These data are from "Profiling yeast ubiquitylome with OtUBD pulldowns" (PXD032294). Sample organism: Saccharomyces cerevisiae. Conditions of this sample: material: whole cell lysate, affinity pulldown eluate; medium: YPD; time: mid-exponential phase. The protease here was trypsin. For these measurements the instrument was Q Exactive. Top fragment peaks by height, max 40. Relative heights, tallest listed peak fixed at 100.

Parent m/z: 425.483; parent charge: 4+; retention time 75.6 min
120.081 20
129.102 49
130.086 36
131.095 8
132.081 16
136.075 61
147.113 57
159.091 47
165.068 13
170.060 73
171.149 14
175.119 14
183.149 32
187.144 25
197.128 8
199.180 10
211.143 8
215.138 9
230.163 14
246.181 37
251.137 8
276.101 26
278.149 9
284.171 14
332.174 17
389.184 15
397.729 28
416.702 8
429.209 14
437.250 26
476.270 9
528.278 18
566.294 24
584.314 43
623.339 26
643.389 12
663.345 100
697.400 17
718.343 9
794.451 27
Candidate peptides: {"NKGEVYTIPLGGSVHK": "90%"}
Mods: none
Molecular formula: C76H123N21O23
Calculated mass: 1697.9101 Da
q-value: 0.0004
Species: Saccharomyces cerevisiae
Residues whose order the peaks leave open: N1-E4, Y6-I8, G11-V14
Identified fragments:
* 129.102 = y1-H2O
* 130.086 = y1-NH3
* 136.075 = immonium Y
* 147.113 = y1
* 284.171 = y2
* 397.729 = y8++
* 429.209 = b4
* 528.278 = b5
* 584.314 = y6
* 697.400 = y7
* 794.451 = y8